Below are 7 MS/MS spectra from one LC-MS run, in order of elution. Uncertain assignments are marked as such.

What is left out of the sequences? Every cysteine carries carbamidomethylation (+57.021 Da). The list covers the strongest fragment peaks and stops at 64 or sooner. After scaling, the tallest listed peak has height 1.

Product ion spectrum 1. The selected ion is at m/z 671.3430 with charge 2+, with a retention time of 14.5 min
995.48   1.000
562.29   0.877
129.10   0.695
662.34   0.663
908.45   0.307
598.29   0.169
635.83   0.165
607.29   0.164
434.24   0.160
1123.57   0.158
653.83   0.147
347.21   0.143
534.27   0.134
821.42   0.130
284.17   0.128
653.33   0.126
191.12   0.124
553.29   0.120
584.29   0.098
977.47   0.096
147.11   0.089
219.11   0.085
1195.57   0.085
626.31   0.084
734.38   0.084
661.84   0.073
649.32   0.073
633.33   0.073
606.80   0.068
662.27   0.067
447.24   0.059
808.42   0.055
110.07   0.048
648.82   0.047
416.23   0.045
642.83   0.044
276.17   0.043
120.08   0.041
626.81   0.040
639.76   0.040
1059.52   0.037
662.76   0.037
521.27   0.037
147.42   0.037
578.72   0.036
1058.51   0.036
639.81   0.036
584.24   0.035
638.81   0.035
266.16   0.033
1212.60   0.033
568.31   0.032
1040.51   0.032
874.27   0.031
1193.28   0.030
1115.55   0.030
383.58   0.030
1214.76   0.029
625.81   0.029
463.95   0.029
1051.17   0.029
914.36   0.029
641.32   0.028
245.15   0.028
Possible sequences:
1) AFKSSSTVSYHK (0.99)
PTMs: none
Explained peaks: imm(H) 110.07, imm(F) 120.08, y1-H2O 129.10, y1 147.11, a2 191.12, b2 219.11, y2-H2O 266.16, internal FK 276.17, y2 284.17, b3 347.21, b4-H2O 416.23, b4 434.24, y3 447.24, b5 521.27, y4 534.27, y10-H2O 2+ 553.29, y10 2+ 562.29, b11 2+ 598.29, y5 633.33, y11 2+ 635.83, prec-H2O 2+ 662.34, y6 734.38, b8 808.42, y7 821.42, y8 908.45, y9-H2O 977.47, y9 995.48, b10-H2O 1040.51, b10 1058.51, b10 isotope 1059.52, y10 1123.57, b11 1195.57

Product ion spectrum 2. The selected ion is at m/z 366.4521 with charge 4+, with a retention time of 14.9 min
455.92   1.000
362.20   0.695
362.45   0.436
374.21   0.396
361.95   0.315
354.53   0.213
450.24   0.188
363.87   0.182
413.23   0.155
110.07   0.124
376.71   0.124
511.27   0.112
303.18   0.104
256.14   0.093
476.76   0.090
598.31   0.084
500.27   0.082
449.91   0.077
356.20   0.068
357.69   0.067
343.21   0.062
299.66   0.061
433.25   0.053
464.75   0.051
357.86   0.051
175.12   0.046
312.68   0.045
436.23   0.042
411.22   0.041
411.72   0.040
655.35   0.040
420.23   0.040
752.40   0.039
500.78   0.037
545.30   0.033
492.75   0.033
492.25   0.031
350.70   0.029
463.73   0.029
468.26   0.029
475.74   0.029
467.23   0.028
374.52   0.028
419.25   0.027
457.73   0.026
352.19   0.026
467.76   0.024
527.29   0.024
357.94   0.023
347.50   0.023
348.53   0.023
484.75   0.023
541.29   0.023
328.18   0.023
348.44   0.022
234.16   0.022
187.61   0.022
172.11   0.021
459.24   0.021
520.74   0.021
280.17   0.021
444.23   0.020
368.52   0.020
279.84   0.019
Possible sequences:
1) PQRIEQISHAQR (0.99)
PTMs: none
Explained peaks: imm(H) 110.07, y1 175.12, y3 2+ 187.61, y4 2+ 256.14, y5 2+ 299.66, y2 303.18, b5 2+ 312.68, y6 2+ 356.20, prec-H2O 4+ 361.95, prec-NH3 4+ 362.20, prec-NH3 4+ isotope 362.45, b9 3+ 363.87, y3 374.21, b6 2+ 376.71, y7-H2O 2+ 411.22, y7-NH3 2+ 411.72, y10 3+ 413.23, y7 2+ 420.23, b7 2+ 433.25, y11 3+ 455.92, b8-H2O 2+ 467.76, y8-H2O 2+ 475.74, b8 2+ 476.76, y8 2+ 484.75, y4 511.27, internal QRIE 527.29, y9 2+ 541.29, b9 2+ 545.30, y5 598.31, b6 752.40

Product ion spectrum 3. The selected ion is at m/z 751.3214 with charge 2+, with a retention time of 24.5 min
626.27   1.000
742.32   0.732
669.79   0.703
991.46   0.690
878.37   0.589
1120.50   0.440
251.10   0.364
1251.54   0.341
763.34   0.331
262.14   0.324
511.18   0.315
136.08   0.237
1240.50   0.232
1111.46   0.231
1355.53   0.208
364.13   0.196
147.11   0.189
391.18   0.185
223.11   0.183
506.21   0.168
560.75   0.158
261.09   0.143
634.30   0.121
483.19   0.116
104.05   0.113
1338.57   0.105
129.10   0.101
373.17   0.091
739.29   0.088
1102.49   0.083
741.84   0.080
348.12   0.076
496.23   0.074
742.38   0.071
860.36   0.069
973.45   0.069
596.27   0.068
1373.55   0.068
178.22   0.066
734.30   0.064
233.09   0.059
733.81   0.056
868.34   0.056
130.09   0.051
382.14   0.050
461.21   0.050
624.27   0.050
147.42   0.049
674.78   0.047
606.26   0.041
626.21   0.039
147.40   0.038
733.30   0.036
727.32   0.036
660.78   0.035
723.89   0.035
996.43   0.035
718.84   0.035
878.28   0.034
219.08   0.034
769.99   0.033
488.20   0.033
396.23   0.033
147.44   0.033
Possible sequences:
1) YSMELDEKDEDK (0.99)
PTMs: none
Explained peaks: imm(M) 104.05, y1-H2O 129.10, y1-NH3 130.09, imm(Y) 136.08, y1 147.11, internal SM 219.08, a2 223.11, b2-H2O 233.09, b2 251.10, internal ME 261.09, y2 262.14, internal SME 348.12, b3-H2O 364.13, y3-H2O 373.17, b3 382.14, y3 391.18, internal SMEL 461.21, a4 483.19, y4-H2O 488.20, y8 2+ 496.23, y4 506.21, b4 511.18, y9 2+ 560.75, a5 596.27, b5-H2O 606.26, b5 624.27, y10 2+ 626.27, y5 634.30, y11-H2O 2+ 660.78, y11 2+ 669.79, b6 739.29, prec-H2O 2+ 742.32, y6 763.34, y7-H2O 860.36, b7 868.34, y7 878.37, y8-H2O 973.45, y8 991.46, b8 996.43, y9-H2O 1102.49, b9 1111.46, y9 1120.50, b10 1240.50, y10 1251.54, y11 1338.57, b11 1355.53

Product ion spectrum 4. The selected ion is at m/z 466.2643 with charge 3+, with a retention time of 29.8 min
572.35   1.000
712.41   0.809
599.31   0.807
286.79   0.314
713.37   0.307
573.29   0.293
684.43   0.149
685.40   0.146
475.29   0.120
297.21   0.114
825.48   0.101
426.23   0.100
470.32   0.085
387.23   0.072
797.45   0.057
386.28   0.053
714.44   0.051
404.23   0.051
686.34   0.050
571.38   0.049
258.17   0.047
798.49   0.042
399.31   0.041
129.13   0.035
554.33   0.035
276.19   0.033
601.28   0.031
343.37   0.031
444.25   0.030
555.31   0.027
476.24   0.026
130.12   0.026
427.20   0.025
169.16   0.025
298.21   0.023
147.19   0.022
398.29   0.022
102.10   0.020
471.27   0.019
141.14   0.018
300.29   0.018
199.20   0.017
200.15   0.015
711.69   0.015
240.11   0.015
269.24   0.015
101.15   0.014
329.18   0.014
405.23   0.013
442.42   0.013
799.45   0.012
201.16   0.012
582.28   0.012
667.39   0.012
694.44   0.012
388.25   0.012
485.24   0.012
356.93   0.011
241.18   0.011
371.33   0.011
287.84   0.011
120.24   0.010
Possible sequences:
1) REIAEILPAQEK (0.65)
2) anything else (0.35)
Explained peaks: b5-NH3 582.28, b5 599.31, y6-H2O 667.39, y6 685.40, b6 712.41, y7 798.49, b7 825.48

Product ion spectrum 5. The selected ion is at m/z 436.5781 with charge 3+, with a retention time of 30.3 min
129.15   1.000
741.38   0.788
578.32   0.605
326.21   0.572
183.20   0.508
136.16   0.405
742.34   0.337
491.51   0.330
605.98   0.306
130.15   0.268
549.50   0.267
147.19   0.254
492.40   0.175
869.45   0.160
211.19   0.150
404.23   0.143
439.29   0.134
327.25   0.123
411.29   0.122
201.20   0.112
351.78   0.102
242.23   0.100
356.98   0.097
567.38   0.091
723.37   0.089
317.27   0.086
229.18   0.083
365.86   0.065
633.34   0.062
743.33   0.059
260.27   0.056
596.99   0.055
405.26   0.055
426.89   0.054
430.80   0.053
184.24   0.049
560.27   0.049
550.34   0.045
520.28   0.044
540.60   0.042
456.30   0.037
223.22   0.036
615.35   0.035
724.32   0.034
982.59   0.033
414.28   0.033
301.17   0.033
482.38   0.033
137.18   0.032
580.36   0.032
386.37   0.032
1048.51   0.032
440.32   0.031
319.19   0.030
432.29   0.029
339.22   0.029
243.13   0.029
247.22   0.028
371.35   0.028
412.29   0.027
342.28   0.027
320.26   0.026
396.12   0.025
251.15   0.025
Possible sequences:
1) PLDLKYSSSGLK (0.60)
2) anything else (0.40)
Explained peaks: y11 3+ 404.23, y6 578.32, y7-H2O 723.37, y7 741.38

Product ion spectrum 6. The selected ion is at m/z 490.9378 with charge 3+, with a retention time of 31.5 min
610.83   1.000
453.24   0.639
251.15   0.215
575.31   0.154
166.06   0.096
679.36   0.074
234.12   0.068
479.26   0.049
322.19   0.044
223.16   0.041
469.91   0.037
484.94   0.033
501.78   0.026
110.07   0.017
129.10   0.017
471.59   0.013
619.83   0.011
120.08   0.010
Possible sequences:
1) IHAFVMLAERQR (0.90)
PTMs: none
Explained peaks: imm(H) 110.07, imm(F) 120.08, a2 223.16, b2 251.15, b3 322.19, y11 3+ 453.24, prec-H2O 3+ 484.94, y8 2+ 501.78, y9 2+ 575.31, y10 2+ 610.83, y11 2+ 679.36

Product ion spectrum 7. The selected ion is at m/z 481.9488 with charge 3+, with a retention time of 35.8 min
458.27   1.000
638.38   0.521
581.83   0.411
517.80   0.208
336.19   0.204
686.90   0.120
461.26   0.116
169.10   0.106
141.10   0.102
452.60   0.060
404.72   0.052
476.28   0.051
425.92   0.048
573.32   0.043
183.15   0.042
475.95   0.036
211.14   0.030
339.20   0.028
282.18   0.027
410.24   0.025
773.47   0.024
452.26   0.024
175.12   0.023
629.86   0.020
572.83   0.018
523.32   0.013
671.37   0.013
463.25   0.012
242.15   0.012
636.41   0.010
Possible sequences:
1) APLQLLHPWGRR (0.99)
PTMs: none
Explained peaks: a2 141.10, b2 169.10, y1 175.12, internal PL-CO 183.15, internal PL 211.14, internal LQ 242.15, b3 282.18, y5 2+ 336.19, internal PLQ 339.20, y6 2+ 404.72, b4 410.24, y10 3+ 425.92, y11 3+ 458.27, y7 2+ 461.26, prec-H2O 3+ 475.95, prec-NH3 3+ 476.28, y8 2+ 517.80, b5 523.32, y9-NH3 2+ 573.32, y9 2+ 581.83, y10-NH3 2+ 629.86, b6 636.41, y10 2+ 638.38, y5 671.37, y11 2+ 686.90, b7 773.47

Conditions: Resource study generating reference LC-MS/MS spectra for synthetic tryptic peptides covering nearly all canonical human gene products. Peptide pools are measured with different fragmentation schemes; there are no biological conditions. Sample conditions: run type: standard. The data were collected using HCD fragmentation. No biological sample was used; the peptides were synthesised.